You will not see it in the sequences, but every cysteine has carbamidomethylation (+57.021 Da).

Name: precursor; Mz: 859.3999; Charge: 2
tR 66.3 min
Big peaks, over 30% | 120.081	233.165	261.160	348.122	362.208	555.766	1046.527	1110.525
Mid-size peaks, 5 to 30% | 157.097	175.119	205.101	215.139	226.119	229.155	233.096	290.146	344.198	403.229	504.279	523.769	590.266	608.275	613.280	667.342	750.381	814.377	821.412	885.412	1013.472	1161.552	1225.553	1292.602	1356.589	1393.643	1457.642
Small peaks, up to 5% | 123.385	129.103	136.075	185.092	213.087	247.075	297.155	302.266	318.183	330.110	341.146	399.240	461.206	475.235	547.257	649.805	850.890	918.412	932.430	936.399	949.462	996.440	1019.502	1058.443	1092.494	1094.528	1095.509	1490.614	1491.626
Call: FITMDPQAM[Oxidation]YTIDR
Reliability: near certain, 99%
Could also be: none found
Modified residues: oxidation on M9
Monoisotopic mass: 1716.7851 Da
Precursor mass error: +0.1 ppm
Backbone bonds with an ion: 12 of 13
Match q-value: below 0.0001
Species: Ectocarpus siliculosus
Precursor neutral mass: 1716.785 Da
Peak assignments:
- immonium F, 120.081
- immonium Y, 136.075
- y1+, 175.119
- internal-DP-CO, 185.092
- internal-TM-CO, 205.101
- internal-DP, 213.087
- internal-IT, 215.139
- internal-PQ, 226.119
- internal-TM, 233.096
- a2+, 233.165
- internal-MD, 247.075
- b2+, 261.160
- y2+, 290.146
- internal-PQA, 297.155
- internal-TMD-H2O, 330.110
- internal-DPQ, 341.146
- b3-H2O+, 344.198
- internal-TMD, 348.122
- b3+, 362.208
- y3+, 403.229
- internal-ITMD, 461.206
- b4-H2O+, 475.235
- y4+, 504.279
- y9-CH4SO++, 523.769
- y9-NH3++, 547.257
- y9++, 555.766
- b5-H2O+, 590.266
- b5+, 608.275
- y10++, 613.280
- y5+, 667.342
- y6-CH4SO+, 750.381
- y6+, 814.377
- y7-CH4SO+, 821.412
- precursor-NH3++, 850.890
- y7+, 885.412
- y8-NH3+, 996.440
- y8+, 1013.472
- y9-CH4SO+, 1046.527
- y9+, 1110.525
- y10-CH4SO+, 1161.552
- y10+, 1225.553
- y11-CH4SO+, 1292.602
- y11+, 1356.589
- y12-CH4SO+, 1393.643
- y12+, 1457.642

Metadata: Source organism: Ectocarpus siliculosus. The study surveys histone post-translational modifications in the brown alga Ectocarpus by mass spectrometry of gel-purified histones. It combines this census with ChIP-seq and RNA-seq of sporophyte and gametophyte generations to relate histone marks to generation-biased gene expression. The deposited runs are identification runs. Conditions of this sample: strain: Ec32; material: histones from isolated nuclei; extract: acid-extracted histones, SDS-PAGE gel band, protease digest. The enzyme used for digestion was trypsin. Fragmentation was carried out by HCD, with Q Exactive HF-X as the instrument.